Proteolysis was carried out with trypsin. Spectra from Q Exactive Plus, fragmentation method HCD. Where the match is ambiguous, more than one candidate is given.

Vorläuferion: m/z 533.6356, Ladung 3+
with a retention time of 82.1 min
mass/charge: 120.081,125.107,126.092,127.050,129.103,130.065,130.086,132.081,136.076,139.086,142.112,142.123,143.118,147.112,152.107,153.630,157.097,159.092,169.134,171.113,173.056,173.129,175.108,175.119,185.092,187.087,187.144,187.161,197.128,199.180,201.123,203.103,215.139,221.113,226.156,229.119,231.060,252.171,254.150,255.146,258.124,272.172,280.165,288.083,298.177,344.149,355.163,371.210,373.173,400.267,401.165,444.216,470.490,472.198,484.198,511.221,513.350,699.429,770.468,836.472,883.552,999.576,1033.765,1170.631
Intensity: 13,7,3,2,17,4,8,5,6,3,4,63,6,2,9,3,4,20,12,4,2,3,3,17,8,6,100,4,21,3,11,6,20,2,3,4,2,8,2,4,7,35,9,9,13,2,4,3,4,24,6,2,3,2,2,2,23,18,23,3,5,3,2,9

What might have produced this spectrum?
ITTIGDDIAWIKPR (secure)

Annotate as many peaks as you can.
- y1, 175.119
- y2, 272.172
- y3, 400.267
- y4, 513.350
- y5, 699.429
- y6, 770.468
- y7, 883.552
- y10, 1170.631
- b2, 215.139
- y2-17, 255.146
- b2-18, 197.128
- b3-18, 298.177
- a2, 187.144
- internal IG-28, 143.118
- internal IG, 171.113
- internal GD, 173.056
- internal TT-28, 175.108
- internal TT-18, 185.092
- internal DI-28, 201.123
- internal TT, 203.103
- internal KP, 226.156
- internal DI, 229.119
- internal DD, 231.060
- internal AW, 258.124
- internal GDD, 288.083
- internal IAW, 371.210
- internal IGDD, 401.165
- W immonium, 159.092

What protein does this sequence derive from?
Phosphoenolpyruvate carboxykinase [GTP] (pckG, A0A5S4ER61, Candidatus Accumulibacter), residues 290 to 303.